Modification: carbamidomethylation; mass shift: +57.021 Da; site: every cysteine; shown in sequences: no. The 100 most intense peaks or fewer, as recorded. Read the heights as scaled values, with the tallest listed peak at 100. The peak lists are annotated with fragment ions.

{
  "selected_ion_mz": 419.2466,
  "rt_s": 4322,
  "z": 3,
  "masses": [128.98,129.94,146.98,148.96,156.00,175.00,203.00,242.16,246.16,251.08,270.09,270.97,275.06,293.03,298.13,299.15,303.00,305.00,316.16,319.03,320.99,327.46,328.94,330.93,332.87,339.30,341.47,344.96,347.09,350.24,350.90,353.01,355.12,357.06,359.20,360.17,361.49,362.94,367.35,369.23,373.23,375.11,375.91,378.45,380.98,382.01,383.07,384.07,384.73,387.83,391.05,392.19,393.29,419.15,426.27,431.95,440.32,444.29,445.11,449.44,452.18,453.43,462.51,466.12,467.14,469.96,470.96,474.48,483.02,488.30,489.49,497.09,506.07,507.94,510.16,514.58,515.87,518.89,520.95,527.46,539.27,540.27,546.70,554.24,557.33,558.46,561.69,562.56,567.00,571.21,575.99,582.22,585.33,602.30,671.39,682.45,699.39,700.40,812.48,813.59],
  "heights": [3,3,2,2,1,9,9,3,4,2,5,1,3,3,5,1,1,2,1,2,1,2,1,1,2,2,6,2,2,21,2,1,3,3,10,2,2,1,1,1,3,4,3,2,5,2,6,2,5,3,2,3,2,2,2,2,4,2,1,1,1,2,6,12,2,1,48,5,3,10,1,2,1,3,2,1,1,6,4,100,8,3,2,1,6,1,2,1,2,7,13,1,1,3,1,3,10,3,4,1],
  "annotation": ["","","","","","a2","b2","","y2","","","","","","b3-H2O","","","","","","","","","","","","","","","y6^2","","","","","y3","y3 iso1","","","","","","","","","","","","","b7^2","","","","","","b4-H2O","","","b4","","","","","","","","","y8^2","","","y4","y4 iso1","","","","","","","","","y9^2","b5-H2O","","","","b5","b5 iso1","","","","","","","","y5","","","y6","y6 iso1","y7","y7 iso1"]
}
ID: DSLKIPNELVK
Certainty: 0.99
Mods: none; Theoretical neutral mass: 1254.7184 Da; Precursor mass error: -0.3 ppm; Share of listed intensity explained: 56%; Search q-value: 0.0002; Protein match: Putative glutathione S-transferase C1183.02 (SPCC1183.02, O74830); Taxon: Schizosaccharomyces pombe; Neutral mass: 1254.718 Da; Order not shown by the fragments: D1-S2, V10-K11

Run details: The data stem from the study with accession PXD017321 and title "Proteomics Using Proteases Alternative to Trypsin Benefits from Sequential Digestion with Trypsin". Sample organism: Schizosaccharomyces pombe OY26. Sample conditions: strain: oy26; material: whole cell lysate; extract: in-gel digest with AspN. Peptides were produced with Asp-N as the protease. Instrument = LTQ Orbitrap Elite; fragmentation = CID. Fragment tolerance: 0.5 m/z.